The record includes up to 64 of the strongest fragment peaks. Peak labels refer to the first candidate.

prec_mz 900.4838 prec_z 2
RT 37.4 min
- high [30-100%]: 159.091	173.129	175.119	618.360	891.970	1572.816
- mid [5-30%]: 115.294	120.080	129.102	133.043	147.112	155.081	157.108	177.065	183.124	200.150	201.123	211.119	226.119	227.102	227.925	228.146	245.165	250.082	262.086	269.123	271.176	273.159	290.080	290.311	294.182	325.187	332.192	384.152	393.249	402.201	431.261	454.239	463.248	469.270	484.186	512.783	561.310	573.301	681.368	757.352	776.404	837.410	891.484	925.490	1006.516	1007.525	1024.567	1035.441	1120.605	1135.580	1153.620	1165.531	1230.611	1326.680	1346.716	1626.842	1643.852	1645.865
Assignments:
175.119: y1 +R
561.310: y4 +SWL
776.404: y6 +QS
1006.516: y8 +MV
1346.716: y11 +VQL
1572.816: y13 +PE
1643.852: y14 +A
228.146: b2 +RA
454.239: b4 +PE
681.368: b6 +VQ
925.490: b8 +LM
463.248: b8 2+
1024.567: b9 +V
512.783: b9 2+
1326.680: b12 +QSS
157.108: y1-H2O
271.176: y2-NH3
1230.611: y10-NH3
1626.842: y14-NH3
211.119: b2-NH3
1007.525: b9-NH3
1135.580: b10-NH3
200.150: a2
891.484: p-H2O 2+
891.970: p-NH3 2+
227.102: int PE
159.091: immonium W
First choice: RAPEVQLMVQSSWLR
ID confidence: confident
Formula: C79H130N24O22S | Monoisotopic mass: 1798.9512 Da | Mass error: +1.0 ppm | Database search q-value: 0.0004

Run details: Proteins were digested with trypsin. Analysis was carried out on Q Exactive.